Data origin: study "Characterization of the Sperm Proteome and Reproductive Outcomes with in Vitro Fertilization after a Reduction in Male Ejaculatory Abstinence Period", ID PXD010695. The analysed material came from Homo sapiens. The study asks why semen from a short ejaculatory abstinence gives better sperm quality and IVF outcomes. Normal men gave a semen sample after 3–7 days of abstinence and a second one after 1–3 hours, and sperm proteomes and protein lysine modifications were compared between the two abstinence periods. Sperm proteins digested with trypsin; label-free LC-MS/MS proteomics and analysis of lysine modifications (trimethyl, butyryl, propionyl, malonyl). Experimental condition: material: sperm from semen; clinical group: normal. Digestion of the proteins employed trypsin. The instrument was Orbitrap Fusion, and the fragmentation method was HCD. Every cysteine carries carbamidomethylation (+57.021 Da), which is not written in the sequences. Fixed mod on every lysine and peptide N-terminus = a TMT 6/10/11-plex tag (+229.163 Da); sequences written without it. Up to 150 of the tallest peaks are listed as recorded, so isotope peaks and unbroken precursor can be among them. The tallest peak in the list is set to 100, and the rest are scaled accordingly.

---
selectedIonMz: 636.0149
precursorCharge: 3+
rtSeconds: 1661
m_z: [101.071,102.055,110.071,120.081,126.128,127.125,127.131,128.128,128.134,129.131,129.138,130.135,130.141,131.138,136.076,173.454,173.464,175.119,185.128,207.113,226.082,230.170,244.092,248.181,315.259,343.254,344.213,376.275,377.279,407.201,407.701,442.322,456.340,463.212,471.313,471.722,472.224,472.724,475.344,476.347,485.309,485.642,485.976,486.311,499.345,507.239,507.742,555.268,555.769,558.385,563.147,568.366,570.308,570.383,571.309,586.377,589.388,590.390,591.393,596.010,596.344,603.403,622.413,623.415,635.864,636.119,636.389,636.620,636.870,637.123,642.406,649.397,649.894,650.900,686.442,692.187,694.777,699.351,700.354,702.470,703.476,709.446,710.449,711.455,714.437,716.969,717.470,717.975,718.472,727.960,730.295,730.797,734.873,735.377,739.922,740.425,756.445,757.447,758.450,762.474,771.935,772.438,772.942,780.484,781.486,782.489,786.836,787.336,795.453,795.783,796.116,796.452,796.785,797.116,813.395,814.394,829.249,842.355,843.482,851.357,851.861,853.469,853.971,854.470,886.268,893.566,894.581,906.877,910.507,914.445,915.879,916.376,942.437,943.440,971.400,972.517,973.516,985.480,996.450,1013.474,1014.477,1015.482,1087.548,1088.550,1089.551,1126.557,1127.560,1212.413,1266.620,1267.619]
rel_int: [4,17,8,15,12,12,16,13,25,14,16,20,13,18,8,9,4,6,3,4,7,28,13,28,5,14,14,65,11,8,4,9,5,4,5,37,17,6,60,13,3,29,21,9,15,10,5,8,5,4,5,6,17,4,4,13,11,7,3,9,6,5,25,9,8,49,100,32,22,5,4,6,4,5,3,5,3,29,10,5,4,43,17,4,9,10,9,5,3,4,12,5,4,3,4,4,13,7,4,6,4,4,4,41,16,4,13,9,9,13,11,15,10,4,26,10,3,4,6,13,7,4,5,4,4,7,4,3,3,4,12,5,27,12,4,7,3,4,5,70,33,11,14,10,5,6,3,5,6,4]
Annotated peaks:
1013.47 → b7
376.28 → y1
475.34 → y2
709.45 → y4
780.48 → y5
1014.48 → b7 isotope
699.35 → b4
230.17 → cleaved tag
942.44 → b6
813.40 → b5
128.13 → reporter ion
622.41 → y3
130.14 → reporter ion
131.14 → reporter ion
570.31 → b3
710.45 → y4 isotope
102.06 → immonium E
129.14 → reporter ion
781.49 → y5 isotope
127.13 → reporter ion
120.08 → immonium F
129.13 → reporter ion
344.21 → b1
244.09 → int(EN)
130.14 → reporter ion
476.35 → y2 isotope
128.13 → reporter ion
127.13 → reporter ion
943.44 → b6 isotope
126.13 → reporter ion
1015.48 → b7 2nd isotope
377.28 → y1 isotope
700.35 → b4 isotope
814.39 → b5 isotope
623.42 → y3 isotope
893.57 → y6
226.08 → int(EN-H2O)
1266.62 → b10-H2O
762.47 → y5-H2O
1126.56 → b8
996.45 → b7-NH3
571.31 → b3 isotope
985.48 → a7
1267.62 → b10-H2O isotope
782.49 → y5 2nd isotope
711.46 → y4 2nd isotope
914.45 → a6
185.13 → int(AI)
1127.56 → b8 isotope
Top hit: NPEENEAIASFVK - high, 99%
Modifications: only the fixed ones; Formula: C79[13C]8H138N18[15N]2O27; Calculated mass: 1905.0249 Da; Precursor error: -1.1 ppm; Matched intensity: 48%; Cleavages seen: 11 of 12